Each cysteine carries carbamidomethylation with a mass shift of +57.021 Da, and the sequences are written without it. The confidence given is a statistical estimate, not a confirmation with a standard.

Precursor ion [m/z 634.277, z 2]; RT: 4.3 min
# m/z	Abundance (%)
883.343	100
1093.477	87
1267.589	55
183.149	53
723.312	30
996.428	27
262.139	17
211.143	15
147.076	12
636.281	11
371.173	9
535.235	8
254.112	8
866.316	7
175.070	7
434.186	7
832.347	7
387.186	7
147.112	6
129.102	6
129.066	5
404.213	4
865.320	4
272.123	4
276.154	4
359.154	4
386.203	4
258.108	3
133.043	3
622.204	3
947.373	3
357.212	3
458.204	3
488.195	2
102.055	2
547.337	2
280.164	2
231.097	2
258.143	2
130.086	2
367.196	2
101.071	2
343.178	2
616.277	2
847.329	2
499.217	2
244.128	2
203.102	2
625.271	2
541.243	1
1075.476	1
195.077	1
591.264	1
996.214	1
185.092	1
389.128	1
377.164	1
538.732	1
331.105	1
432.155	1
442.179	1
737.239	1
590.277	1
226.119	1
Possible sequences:
- SSPICSTTGDDK	almost certain, 99%
PTMs: only the fixed ones
Formula: C49H82N14O23S
Calculated monoisotopic mass: 1266.5398 Da
Intensity explained: 77%
Cleavages seen: 10 of 11
Observed mass: 1266.539 Da
Residues whose order the peaks leave open: none
Annotation:
mz,ion
883.343,y8
1093.477,y10
183.149,internal PI-CO
723.312,y7
996.428,y9
262.139,y2
211.143,internal PI
147.076,a2
636.281,y6
371.173,internal PIC
535.235,y5
254.112,b3-H2O
866.316,y8-NH3
175.070,b2
434.186,y4
147.112,y1
129.102,y1-H2O
272.123,b3
359.154,y3-H2O
133.043,imm. C(cam)
458.204,internal SPIC
130.086,y1-NH3
367.196,b4-H2O
244.128,a3
203.102,internal TT
625.271,prec-H2O²⁺
1075.476,y10-H2O
185.092,internal SP
389.128,internal TGDD
377.164,y3
538.732,y10-NH3²⁺
442.179,y8²⁺

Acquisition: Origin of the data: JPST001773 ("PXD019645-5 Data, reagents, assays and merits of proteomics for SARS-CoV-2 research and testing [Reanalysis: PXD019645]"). Cell lysate digested and fractionated offline (about 48 fractions); fractions analysed by LC-MS/MS on an Orbitrap Fusion Lumos, processed with MaxQuant. Proteolytic enzyme: trypsin. Spectra from Orbitrap Fusion Lumos.